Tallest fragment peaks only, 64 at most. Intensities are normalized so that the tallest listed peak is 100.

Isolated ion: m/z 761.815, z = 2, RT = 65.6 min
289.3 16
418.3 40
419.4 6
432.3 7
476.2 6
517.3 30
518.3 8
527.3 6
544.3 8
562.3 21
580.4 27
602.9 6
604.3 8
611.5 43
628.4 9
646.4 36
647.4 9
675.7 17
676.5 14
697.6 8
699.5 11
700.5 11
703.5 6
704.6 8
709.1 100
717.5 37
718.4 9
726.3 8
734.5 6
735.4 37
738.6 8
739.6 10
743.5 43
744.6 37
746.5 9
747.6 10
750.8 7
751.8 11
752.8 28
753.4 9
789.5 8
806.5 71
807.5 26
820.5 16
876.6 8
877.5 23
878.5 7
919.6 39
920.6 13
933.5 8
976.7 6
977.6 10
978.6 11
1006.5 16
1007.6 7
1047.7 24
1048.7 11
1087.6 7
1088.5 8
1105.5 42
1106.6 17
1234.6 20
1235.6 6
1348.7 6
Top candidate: GDEC(+71.04)QLC(+57.02)EVENR
Confidence in the match: 0.90
Intensity explained: 57%; Bonds covered: 9 of 11; Source protein: Attractin (ATRN, O75882); Organism: Homo sapiens; Observed mass: 1521.615 Da
Fragment annotation: 289.3 -> y2; 418.3 -> y3; 419.4 -> y3 iso1; 476.2 -> b4; 517.3 -> y4; 518.3 -> y4 iso1; 604.3 -> b5; 611.5 -> y9++; 628.4 -> y5-H2O; 646.4 -> y5; 647.4 -> y5 iso1; 699.5 -> b6-H2O; 717.5 -> b6; 718.4 -> b6 iso1; 752.8 -> prec-H2O++; 789.5 -> y6-NH3; 806.5 -> y6; 807.5 -> y6 iso1; 877.5 -> b7; 878.5 -> b7 iso1; 919.6 -> y7; 920.6 -> y7 iso1; 1006.5 -> b8; 1007.6 -> b8 iso1; 1047.7 -> y8; 1048.7 -> y8 iso1; 1087.6 -> b9-H2O; 1088.5 -> b9-NH3; 1105.5 -> b9; 1106.6 -> b9 iso1; 1234.6 -> b10; 1235.6 -> b10 iso1; 1348.7 -> b11

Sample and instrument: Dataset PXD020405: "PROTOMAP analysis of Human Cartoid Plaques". The sample was obtained from Homo sapiens. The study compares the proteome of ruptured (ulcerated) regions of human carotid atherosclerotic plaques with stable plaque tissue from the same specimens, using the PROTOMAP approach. Conditions of this sample: material: carotid atherosclerotic plaque tissue; clinical group: carotid atherosclerosis; method: SDS-PAGE in-gel tryptic digest, label-free LC-MS/MS; fraction: gel band 2. The proteins were cleaved with trypsin. The method of fragmentation was CID. Fragment m/z values are accurate only to about 0.5.